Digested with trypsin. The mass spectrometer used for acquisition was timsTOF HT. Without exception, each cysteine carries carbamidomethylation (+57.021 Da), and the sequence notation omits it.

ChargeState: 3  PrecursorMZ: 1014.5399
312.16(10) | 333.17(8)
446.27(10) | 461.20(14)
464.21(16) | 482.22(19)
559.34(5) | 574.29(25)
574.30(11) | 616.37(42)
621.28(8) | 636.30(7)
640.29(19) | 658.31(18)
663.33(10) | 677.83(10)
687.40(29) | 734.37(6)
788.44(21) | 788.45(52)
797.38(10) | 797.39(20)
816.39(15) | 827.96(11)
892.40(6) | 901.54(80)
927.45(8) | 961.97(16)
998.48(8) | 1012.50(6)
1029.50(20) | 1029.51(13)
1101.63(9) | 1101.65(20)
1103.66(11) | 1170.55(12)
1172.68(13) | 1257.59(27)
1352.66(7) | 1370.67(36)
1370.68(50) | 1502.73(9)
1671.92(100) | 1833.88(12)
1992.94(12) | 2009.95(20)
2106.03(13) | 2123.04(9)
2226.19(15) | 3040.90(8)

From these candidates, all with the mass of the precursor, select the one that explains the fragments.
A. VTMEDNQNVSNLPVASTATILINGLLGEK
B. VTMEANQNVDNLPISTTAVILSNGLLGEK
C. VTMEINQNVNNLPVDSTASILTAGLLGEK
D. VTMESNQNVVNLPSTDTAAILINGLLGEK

C, that is, VTMEINQNVNNLPVDSTASILTAGLLGEK. Matched b and y ions stand at 5 for A, 5 for B, 17 for C and 5 for D.

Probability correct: 99%
Interpreted peaks: 312.16: internal-PVD | 333.17: y3 | 446.27: y4 | 461.20: b4 | 559.34: y5 | 574.29: b5 | 616.37: y6 | 687.40: y7 | 788.45: y8 | 816.39: b7 | 827.96: y17-NH3++ | 901.54: y9 | 1029.51: b9 | 1101.65: y11 | 1172.68: y12 | 1257.59: b11 | 1352.66: b12-H2O | 1370.67: b12 | 1671.92: y17 | 2009.95: b19-H2O | 2123.04: b20-H2O | 2226.19: y22